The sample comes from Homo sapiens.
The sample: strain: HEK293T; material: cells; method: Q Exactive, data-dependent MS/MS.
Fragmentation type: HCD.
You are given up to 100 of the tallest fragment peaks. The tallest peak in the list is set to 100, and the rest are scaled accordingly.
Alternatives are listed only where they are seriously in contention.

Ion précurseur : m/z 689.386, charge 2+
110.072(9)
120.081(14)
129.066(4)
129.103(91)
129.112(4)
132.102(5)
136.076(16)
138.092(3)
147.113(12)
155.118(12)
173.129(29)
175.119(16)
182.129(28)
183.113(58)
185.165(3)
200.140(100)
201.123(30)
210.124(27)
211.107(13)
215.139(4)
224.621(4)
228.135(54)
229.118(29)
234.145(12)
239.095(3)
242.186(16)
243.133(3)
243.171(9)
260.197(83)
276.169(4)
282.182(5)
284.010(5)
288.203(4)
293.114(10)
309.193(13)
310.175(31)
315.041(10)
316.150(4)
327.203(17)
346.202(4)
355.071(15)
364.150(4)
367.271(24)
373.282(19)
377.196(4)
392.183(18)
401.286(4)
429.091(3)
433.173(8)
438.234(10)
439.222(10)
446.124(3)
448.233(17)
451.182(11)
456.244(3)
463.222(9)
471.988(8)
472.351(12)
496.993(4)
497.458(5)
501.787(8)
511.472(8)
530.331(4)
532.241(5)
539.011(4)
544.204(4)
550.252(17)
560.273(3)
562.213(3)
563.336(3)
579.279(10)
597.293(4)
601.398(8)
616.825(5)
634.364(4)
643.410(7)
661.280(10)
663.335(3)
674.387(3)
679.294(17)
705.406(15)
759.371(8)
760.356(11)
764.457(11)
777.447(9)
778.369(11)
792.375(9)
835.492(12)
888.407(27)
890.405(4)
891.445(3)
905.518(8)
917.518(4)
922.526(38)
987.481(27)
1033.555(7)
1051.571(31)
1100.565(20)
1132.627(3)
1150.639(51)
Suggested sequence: QVVESAYEVIKL (0.99)
Modified residues: none
Chemical formula: C63H104N14O20
Calculated mass: 1376.7551 Da
Share of listed intensity explained: 57%
Cleavages seen: 10 of 11
Source protein: L-lactate dehydrogenase A chain (LDHA, P00338)
Protein positions: 233-244
Taxon: Homo sapiens
Residues whose order the peaks leave open: Q1-V2
Assigned peaks: 132.102 y1 | 136.076 imm(Y) | 200.140 a2 | 201.123 int(VE-CO) | 210.124 b2-H2O | 211.107 b2-NH3 | 228.135 b2 | 229.118 int(VE) | 242.186 y2-H2O | 243.171 y2-NH3 | 260.197 y2 | 293.114 int(YE) | 309.193 b3-H2O | 310.175 b3-NH3 | 316.150 int(VES) | 327.203 b3 | 364.150 int(AYE) | 373.282 y3 | 392.183 int(YEV) | 438.234 b4-H2O | 439.222 b4-NH3 | 451.182 int(ESAY) | 456.244 b4 | 463.222 int(AYEV) | 472.351 y4 | 597.293 b6-NH3 | 601.398 y5 | 759.371 b7-H2O | 760.356 b7-NH3 | 764.457 y6 | 835.492 y7 | 888.407 b8-H2O | 922.526 y8 | 987.481 b9-H2O | 1033.555 y9-H2O | 1051.571 y9 | 1100.565 b10-H2O | 1132.627 y10-H2O | 1150.639 y10